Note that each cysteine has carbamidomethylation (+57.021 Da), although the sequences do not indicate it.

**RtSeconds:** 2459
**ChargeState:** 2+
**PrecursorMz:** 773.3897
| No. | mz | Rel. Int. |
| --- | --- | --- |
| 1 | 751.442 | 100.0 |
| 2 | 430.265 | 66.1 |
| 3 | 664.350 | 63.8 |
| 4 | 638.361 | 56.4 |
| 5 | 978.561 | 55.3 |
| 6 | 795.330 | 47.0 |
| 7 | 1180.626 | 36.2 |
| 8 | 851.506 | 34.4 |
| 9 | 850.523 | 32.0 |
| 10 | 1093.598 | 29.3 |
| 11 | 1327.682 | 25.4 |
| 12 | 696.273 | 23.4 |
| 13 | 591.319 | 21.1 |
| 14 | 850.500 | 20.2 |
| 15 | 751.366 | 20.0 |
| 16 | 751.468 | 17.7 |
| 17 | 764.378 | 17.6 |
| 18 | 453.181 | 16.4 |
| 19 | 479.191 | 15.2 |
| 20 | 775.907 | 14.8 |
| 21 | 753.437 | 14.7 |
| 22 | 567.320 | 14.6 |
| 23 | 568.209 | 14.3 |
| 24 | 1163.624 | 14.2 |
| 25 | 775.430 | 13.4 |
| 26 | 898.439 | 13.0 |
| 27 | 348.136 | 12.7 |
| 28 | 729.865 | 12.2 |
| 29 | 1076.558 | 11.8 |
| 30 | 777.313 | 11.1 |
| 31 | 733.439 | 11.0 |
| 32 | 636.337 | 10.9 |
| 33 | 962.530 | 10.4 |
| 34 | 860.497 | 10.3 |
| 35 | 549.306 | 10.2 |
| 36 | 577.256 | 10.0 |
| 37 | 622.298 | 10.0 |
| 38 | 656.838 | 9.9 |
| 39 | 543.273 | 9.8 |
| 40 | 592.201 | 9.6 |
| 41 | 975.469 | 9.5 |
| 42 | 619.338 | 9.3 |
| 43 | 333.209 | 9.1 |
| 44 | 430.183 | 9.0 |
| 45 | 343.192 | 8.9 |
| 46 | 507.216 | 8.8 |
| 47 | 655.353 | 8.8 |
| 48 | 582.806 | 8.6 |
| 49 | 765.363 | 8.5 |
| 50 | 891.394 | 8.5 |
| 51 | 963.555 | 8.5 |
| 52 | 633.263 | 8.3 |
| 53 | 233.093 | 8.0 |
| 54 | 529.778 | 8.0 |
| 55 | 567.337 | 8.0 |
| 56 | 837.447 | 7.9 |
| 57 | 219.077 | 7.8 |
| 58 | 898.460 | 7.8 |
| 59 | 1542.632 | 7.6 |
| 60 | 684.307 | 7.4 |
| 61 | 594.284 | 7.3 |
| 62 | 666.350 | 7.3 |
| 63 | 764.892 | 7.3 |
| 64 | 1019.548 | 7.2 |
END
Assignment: SMFSDQVLAHPSVK [0.99]
Modified residues: none
Elemental formula: C68H108N18O21S
Share of listed intensity explained: 63%
Bonds covered: 11 of 13
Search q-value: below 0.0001
Source protein: Tuftelin-interacting protein 11 (TFIP11, Q9UBB9)
Residues: 688-701
Organism: Homo sapiens
Fragment matches:
b2+	219.077
y3+	333.209
b3-H2O+	348.136
y4+	430.265
b4+	453.181
y5-H2O+	549.306
y5+	567.320
b5+	568.209
y6+	638.361
y12-H2O++	655.353
y12++	664.350
b6+	696.273
y13++	729.865
y7-H2O+	733.439
y7+	751.442
p-H2O++	764.378
p-NH3++	764.892
b7-H2O+	777.313
b7+	795.330
y8+	850.523
b8-NH3+	891.394
y9+	978.561
y10-NH3+	1076.558
y10+	1093.598
y11-NH3+	1163.624
y11+	1180.626
y12+	1327.682

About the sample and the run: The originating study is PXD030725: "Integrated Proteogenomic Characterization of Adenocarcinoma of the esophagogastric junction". Origin (species): Homo sapiens. Recorded for this sample: material: esophagogastric junction tissue. The proteins had been digested by trypsin. These spectra were measured on autoflex.